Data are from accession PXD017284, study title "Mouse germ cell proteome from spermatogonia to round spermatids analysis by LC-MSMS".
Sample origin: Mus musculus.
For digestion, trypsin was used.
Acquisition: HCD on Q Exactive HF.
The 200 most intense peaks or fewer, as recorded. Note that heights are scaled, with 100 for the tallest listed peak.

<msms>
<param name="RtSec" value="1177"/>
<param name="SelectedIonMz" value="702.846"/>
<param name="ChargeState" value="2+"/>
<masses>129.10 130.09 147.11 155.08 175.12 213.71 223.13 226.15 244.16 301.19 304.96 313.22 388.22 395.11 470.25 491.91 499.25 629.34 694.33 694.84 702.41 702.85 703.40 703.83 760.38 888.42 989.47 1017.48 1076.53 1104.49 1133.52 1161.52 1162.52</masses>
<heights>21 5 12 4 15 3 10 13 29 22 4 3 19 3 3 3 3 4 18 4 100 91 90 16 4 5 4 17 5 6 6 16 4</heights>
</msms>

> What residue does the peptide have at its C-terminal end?
K, lysine.

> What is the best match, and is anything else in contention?
RQGISSMQESGPK
Match confidence: 0.99

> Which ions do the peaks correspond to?
129.10: y1-H2O, 130.09: y1-NH3, 147.11: y1, 155.08: int GP, 226.15: y2-H2O, 244.16: y2, 301.19: y3, 388.22: y4, 499.25: y5-H2O, 629.34: b6, 694.33: p-NH3^2+, 694.84: p-NH3^2+ isotope, 702.85: p^2+, 760.38: b7, 888.42: b8, 1017.48: b9, 1104.49: b10, 1161.52: b11, 1162.52: b11 isotope

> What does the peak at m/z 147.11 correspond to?
m/z 147.11, ion y1, the last residue (K), charge 1+.

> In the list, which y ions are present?
y1, y2, y3 and y4.

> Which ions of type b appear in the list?
b6, b7, b8, b9, b10 and b11.